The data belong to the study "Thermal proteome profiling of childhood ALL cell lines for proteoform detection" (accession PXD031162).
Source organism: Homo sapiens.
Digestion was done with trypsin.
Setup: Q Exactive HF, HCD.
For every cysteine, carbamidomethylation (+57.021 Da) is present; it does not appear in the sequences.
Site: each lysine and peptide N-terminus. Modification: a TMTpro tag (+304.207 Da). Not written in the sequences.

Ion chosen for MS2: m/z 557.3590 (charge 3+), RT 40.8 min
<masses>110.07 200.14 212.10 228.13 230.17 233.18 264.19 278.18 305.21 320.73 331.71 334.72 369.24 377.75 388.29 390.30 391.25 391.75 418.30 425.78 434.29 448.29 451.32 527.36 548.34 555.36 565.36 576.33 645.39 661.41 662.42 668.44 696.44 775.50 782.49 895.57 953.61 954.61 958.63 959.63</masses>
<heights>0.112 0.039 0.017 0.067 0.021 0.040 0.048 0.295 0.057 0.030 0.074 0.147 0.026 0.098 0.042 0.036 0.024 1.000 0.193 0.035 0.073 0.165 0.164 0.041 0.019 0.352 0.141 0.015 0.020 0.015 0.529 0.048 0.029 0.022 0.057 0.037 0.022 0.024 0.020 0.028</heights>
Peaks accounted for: 451.32: y1 +K, 565.36: y2 +N, 662.42: y3 +P, 331.71: y3++, 775.50: y4 +I, 418.30: b1 +L, 555.36: b2 +H, 278.18: b2++, 668.44: b3 +I, 334.72: b3++, 782.49: b4 +N, 391.75: b4++, 895.57: b5 +L, 448.29: b5++, 434.29: y1-NH3, 548.34: y2-NH3, 645.39: y3-NH3, 390.30: a1, 527.36: a2, 200.14: int(IN-CO), 212.10: int(PN), 228.13: int(IN), 110.07: imm H, 305.21: whole tag
Putative peptide: LHINLIPNK
Assignment confidence: 0.99
Modifications: only the fixed ones
Calculated monoisotopic mass: 1669.0536 Da
Mass error: +0.9 ppm
Share of listed intensity explained: 88%
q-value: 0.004
Neutral mass: 1669.055 Da
Cleavage: one end was not made by the enzyme
Order not fixed by the main ion series: none